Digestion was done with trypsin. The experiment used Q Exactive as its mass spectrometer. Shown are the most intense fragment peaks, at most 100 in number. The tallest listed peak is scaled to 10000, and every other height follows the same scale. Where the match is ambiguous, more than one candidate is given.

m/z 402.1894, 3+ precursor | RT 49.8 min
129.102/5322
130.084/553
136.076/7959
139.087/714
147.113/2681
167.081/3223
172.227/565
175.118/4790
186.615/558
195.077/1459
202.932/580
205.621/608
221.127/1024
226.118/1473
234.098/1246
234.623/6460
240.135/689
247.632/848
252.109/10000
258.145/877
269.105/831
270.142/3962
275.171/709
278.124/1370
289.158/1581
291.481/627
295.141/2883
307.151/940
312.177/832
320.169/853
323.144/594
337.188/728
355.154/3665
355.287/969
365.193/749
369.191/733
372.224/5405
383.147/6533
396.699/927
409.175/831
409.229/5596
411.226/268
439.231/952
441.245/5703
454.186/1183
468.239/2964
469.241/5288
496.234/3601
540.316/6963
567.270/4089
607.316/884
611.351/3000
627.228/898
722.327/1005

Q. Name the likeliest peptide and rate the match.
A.
#1 GGHMIAVS(+79.97)PQK (0.99)

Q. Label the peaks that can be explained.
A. [(147.113, "y1"), (275.171, "y2"), (372.224, "y3"), (186.615, "y3²⁺"), (252.109, "b3"), (383.147, "b4"), (496.234, "b5"), (567.270, "b6"), (129.102, "y1-H2O"), (258.145, "y2-NH3"), (441.245, "y4-H3PO4"), (221.127, "y4-H3PO4²⁺"), (540.316, "y5-H3PO4"), (611.351, "y6-H3PO4"), (234.098, "b3-H2O"), (355.154, "a4"), (468.239, "a5"), (226.118, "int(PQ)"), (269.105, "int(HM)")]

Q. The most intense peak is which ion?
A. The annotation at m/z 252.109 is b3, which stands for the first 3 residues (GGH), charge 1+.

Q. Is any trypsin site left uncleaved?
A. Zero missed sites.